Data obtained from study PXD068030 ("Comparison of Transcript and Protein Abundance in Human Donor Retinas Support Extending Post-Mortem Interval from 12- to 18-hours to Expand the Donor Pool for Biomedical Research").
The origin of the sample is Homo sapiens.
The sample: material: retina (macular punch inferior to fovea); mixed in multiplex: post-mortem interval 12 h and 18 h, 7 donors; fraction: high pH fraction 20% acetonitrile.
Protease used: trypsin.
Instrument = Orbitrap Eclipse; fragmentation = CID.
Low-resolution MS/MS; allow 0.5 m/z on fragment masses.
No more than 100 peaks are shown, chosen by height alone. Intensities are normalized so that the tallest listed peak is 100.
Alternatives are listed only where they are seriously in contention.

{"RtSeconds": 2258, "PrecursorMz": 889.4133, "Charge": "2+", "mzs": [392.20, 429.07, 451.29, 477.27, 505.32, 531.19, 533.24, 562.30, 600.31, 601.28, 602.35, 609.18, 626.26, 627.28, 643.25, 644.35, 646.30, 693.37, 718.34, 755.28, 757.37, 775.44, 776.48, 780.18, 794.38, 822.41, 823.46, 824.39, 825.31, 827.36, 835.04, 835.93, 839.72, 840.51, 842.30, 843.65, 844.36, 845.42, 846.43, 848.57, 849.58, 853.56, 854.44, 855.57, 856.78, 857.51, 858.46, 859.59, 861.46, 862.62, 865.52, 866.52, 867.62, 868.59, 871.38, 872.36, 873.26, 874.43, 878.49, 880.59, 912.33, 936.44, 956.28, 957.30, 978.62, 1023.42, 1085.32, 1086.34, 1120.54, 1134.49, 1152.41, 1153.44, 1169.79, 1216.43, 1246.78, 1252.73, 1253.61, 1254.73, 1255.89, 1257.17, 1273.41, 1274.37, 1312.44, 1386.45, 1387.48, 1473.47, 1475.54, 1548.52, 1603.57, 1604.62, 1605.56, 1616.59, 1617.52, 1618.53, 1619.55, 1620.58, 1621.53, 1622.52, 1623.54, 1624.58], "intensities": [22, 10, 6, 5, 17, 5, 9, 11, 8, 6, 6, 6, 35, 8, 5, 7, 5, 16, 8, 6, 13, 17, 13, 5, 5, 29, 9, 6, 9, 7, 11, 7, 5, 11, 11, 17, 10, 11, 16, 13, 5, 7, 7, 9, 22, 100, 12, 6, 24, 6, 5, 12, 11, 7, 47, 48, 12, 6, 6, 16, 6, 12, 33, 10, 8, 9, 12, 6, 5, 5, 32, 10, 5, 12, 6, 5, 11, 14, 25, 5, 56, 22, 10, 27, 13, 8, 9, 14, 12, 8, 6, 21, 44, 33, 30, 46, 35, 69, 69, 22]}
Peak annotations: y(4)+ 626.26; y(5)+ 755.28; y(6)+ 842.30; y(7)+ 956.28; y(8)+ 1085.32; y(9)+ 1216.43; y(10)+ 1273.41; y(11)+ 1386.45; b(1)+ 392.20; b(2)+ 505.32; b(3)+ 562.30; b(4)+ 693.37; b(5)+ 822.41; b(6)+ 936.44; b(7)+ 1023.42; b(8)+ 1152.41; b(9)+ 1312.44; b(10)+ 1475.54; b(11)+ 1603.57; y(4)-NH3+ 609.18; b(8)-H2O+ 1134.49; a(2)+ 477.27; a(5)+ 794.38; parent-H2O++ 880.59; y(4)+ isotope 627.28; b(5)+ isotope 823.46; y(7)+ isotope 957.30; y(8)+ isotope 1086.34; b(8)+ isotope 1153.44; y(10)+ isotope 1274.37; y(11)+ isotope 1387.48; b(11)+ isotope 1604.62
Possible peptides:
  (tmtpro)-SIGMENSEC(cam)YQR - 0.99
Mods: a TMTpro tag on the N-terminus and carbamidomethylation on C9
Formula: C66[13C]7H117N19[15N]2O26S2
Precursor error: +1.4 ppm
Intensity explained: 31%
Bonds covered: 11 of 11
From protein: Major facilitator superfamily domain-containing protein 4A (MFSD4A, Q8N468)
Location: 503-514
Precursor neutral mass: 1776.812 Da
Order taken from the database: none